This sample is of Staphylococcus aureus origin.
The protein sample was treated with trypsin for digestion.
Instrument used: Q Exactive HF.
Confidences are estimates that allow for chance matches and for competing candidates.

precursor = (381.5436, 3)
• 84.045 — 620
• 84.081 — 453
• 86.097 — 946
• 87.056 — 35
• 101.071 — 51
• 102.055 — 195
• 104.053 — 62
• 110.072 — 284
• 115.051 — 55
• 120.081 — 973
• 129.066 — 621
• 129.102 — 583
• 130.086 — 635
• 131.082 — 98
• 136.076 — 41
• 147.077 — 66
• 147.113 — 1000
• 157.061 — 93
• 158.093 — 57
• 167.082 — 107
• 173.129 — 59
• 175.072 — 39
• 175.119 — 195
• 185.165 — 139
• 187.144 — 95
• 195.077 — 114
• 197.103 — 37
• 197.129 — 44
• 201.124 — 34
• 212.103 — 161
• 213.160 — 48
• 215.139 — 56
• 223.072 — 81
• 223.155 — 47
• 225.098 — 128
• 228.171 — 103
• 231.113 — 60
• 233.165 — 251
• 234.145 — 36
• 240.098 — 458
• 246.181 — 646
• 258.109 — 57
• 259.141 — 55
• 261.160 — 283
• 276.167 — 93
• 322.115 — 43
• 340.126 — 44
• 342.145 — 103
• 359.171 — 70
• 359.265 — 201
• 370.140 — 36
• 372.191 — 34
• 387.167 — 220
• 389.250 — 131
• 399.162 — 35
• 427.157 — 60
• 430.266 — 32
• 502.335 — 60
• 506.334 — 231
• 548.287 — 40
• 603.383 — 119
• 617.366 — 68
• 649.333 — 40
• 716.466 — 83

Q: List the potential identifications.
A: SDSHITILTR
Confidence: high
Competing matches: none

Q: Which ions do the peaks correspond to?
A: L/I immonium = 86.097, H immonium = 110.072, y1-17 = 158.093, a2 = 175.072, y1 = 175.119, y2-17 = 259.141, y2 = 276.167, y3 = 389.250, a4 = 399.162, b4 = 427.157, y4 = 502.335, y5 = 603.383, y6 = 716.466